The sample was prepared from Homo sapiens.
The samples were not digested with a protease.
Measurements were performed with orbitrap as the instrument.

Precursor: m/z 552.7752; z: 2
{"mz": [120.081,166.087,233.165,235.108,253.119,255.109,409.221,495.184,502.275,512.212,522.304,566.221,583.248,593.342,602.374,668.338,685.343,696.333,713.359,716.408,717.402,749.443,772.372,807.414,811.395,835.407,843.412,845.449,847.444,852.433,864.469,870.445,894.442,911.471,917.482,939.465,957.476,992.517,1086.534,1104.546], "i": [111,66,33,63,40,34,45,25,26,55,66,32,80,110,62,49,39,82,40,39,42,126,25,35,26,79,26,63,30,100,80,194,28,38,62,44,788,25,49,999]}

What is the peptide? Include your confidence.
(-17.03)-QEDRALRSF (0.99)

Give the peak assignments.
120.081 = Imm-F, 166.087 = y1, 235.108 = y2-H2O, 253.119 = y2, 409.221 = y3, 495.184 = b4-NH3, 512.212 = b4, 522.304 = y4, 566.221 = b5-NH3, 583.248 = b5, 593.342 = y5, 668.338 = a6, 696.333 = b6, 749.443 = y6, 835.407 = b7-NH3, 847.444 = y7-NH3, 852.433 = b7, 864.469 = y7, 911.471 = a8, 939.465 = b8, 1104.546 = prec

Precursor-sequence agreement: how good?
-0.1 ppm, based on a calculated m/z of 552.7753.

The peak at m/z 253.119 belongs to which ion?
m/z 253.119 is due to y2, that is, the last 2 residues (SF), charge 1+.

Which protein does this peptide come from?
Vigilin (HDLBP, Q00341), residues 1045 to 1053.

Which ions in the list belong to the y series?
y1, y2, y3, y4, y5, y6 and y7.